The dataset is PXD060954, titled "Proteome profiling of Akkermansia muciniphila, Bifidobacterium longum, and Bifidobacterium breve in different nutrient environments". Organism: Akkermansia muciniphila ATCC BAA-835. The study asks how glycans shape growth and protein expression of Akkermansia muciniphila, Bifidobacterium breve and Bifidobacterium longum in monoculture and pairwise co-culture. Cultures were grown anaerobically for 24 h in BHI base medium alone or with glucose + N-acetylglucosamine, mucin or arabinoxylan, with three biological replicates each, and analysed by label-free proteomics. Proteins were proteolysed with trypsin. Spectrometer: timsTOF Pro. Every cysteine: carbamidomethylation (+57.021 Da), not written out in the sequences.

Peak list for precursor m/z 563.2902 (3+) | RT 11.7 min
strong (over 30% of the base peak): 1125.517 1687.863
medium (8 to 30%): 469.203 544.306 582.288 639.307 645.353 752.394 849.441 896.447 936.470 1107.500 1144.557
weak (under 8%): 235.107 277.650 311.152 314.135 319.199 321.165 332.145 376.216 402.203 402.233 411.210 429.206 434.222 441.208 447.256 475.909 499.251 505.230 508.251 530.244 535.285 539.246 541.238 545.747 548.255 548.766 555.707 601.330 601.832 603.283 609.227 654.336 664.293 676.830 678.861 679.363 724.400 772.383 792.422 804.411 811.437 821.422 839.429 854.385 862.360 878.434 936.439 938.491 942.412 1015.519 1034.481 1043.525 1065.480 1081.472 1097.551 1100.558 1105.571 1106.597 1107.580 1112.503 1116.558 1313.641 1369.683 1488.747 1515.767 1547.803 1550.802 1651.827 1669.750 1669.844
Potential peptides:
1) HGHHIGLSGFTPAGTAK (99%)
Modifications: none | Chemical formula: C75H114N24O21 | Bonds covered: 13 of 16 | Neutral mass: 1686.849 Da
Fragment ions:
319.199	y3
376.216	y4
447.256	y5
544.306	y6
645.353	y7
792.422	y8
849.441	y9
936.470	y10
1106.597	y12
678.861	y14^2+
1550.802	y16
332.145	b3
469.203	b4
235.107	b4^2+
582.288	b5
639.307	b6
752.394	b7
839.429	b8
896.447	b9
1043.525	b10
1144.557	b11
1369.683	b14
601.330	y13-18^2+
601.832	y13-17^2+
314.135	b3-18
311.152	b6-18^2+
821.422	b8-18
411.210	b8-18^2+
878.434	b9-18
441.208	a4
724.400	a7
1015.519	a10
1687.863	precursor
679.363	y14^2+ iso1